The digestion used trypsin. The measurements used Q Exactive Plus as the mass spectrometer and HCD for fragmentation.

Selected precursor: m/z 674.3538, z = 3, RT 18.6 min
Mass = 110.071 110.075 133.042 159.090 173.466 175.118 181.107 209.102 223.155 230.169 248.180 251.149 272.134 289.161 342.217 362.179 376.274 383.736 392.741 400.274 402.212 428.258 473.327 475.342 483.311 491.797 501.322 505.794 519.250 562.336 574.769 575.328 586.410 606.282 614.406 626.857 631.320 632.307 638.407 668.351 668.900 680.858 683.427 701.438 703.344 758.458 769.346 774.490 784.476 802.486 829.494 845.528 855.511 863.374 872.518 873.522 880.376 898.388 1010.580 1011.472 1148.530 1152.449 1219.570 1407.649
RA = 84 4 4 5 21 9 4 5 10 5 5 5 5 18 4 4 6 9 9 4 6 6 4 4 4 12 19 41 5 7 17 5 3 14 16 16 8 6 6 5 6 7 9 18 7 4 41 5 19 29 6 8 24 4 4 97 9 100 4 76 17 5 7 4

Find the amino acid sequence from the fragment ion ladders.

The neutral mass is 2020.040 Da for the 3+ precursor at m/z 674.3538.

From a start of water plus a proton (19.018), the y ions read from the C-terminal end:
y1 175.118: +156.100 = R
y2 289.161: +114.043 = N
y4 519.250: +230.089 = a gap (could be E + T, or M + V, in either order)
y5 606.282: +87.032 = S
y6 769.346: +163.064 = Y
y7 898.388: +129.042 = E
y8 1011.472: +113.084 = L/I
y9 1148.530: +137.058 = H
y10 1219.570: +71.040 = A
y12 1407.649: +188.079 = a gap (could be G + M, or S + T, in either order)
From the last y ion up to MH+: 613.40 = an unassigned stretch

b ions, from the N-terminus, starting at a proton (1.007):
b2 400.274: +399.267 = a gap (could be A + V, or G + L/I, after taking off the terminal +229.16, in either order)
b3 501.322: +101.048 = T
b4 614.406: +113.084 = L/I
b5 701.438: +87.032 = S
b6 802.486: +101.048 = T
b7 873.522: +71.036 = A
b8 1010.580: +137.058 = H

These steps get as far as {399.267}TLSTAHLEYS{230.089}NR, leaving the gaps open. L = Leu or Ile.

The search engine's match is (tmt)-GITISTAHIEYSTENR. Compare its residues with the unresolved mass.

(tmt)-GI weighs 399.268, for the gap of 399.267.
TE weighs 230.090, for the gap of 230.089.
Whole peptide: calculated 2020.043 Da, measured 2020.040.

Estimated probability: 99%
Peak assignments: 110.07 (immonium H) | 175.12 (y1+) | 181.11 (AH-CO internal) | 209.10 (AH internal) | 223.16 (HI-CO internal) | 230.17 (tag ion) | 251.15 (HI internal) | 272.13 (y2-NH3+) | 289.16 (y2+) | 400.27 (b2+) | 473.33 (a3+) | 483.31 (b3-H2O+) | 501.32 (b3+) | 505.79 (b8++) | 519.25 (y4+) | 562.34 (b9++) | 574.77 (y9++) | 586.41 (a4+) | 606.28 (y5+) | 614.41 (b4+) | 626.86 (b10++) | 668.35 (parent-H2O+++) | 683.43 (b5-H2O+) | 701.44 (b5+) | 769.35 (y6+) | 774.49 (a6+) | 784.48 (b6-H2O+) | 802.49 (b6+) | 845.53 (a7+) | 855.51 (b7-H2O+) | 873.52 (b7+) | 880.38 (y7-H2O+) | 898.39 (y7+) | 1010.58 (b8+) | 1011.47 (y8+) | 1148.53 (y9+) | 1219.57 (y10+) | 1407.65 (y12+)
Probably mixed in: (tmt)-SEGEAC(cam)C(cam)EWVGDEGAGHYVK(tmt) (4+, m/z 675.31): 376.27 (y1+) | 475.34 (y2+) | 632.31 (b4+) | 638.41 (y3+) | 703.34 (b5+) | 863.37 (b6+) | 1152.45 (b8+)